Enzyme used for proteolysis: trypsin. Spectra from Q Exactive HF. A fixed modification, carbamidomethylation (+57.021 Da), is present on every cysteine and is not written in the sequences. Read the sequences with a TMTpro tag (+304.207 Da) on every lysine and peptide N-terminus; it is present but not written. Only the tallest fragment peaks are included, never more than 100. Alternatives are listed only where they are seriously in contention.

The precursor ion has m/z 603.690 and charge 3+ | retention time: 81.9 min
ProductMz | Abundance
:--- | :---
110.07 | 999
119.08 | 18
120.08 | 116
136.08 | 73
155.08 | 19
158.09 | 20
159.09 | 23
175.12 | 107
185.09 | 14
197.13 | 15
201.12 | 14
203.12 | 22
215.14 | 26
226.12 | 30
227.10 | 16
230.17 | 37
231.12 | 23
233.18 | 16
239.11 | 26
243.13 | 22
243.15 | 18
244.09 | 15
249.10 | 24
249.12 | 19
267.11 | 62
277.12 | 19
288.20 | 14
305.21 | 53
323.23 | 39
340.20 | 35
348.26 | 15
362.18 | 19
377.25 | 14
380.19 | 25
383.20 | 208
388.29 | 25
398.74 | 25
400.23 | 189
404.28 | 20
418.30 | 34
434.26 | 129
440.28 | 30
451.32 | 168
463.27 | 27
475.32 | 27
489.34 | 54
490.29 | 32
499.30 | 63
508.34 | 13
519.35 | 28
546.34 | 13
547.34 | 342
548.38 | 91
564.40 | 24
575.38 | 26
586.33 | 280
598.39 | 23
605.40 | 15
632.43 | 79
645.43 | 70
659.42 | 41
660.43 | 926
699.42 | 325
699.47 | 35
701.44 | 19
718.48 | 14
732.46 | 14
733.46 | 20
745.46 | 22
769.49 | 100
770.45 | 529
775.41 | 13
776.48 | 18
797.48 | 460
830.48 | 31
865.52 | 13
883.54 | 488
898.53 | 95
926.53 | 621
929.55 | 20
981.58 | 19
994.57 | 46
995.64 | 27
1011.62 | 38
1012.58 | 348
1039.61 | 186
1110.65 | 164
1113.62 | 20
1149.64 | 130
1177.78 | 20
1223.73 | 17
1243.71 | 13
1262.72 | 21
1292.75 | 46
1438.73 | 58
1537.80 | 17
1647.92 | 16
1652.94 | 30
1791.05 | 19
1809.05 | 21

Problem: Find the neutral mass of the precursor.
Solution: The m/z less the proton mass (1.00728), all multiplied by 3, is 1808.048 Da.

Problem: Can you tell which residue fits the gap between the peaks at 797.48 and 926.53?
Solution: Measured gap 129.05 versus residue mass 129.04: a match to glutamate (E).

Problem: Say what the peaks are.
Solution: 175.12 y1 +R, 400.23 y4 +PGA, 499.30 y5 +V, 586.33 y6 +S, 699.42 y7 +L, 770.45 y8 +A, 883.54 y9 +L, 1012.58 y10 +E, 1149.64 y11 +H, 1262.72 y12 +L, 434.26 b1 +E, 547.34 b2 +L, 660.43 b3 +L, 797.48 b4 +H, 926.53 b5 +E, 1039.61 b6 +L, 1110.65 b7 +A, 1223.73 b8 +L, 158.09 y1-NH3, 383.20 y4-NH3, 865.52 y9-H2O, 994.57 y10-H2O, 1292.75 b9-H2O, 519.35 a2, 632.43 a3, 769.49 a4, 898.53 a5, 1011.62 a6, 1809.05 precursor, 155.08 internal PG, 197.13 internal VP, 201.12 internal LS, 215.14 internal EL-CO, 226.12 internal PGA, 239.11 internal HE-CO, 243.13 internal EL, 249.10 internal HE-H2O, 267.11 internal HE, 362.18 internal LHE-H2O, 380.19 internal LHE, 110.07 immonium H, 305.21 intact tag

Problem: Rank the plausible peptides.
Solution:
* ELLHELALSVPGAR | 99%

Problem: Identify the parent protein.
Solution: V-set and transmembrane domain-containing protein 2B (Vstm2b, D4A3Q0), residues 74 to 87.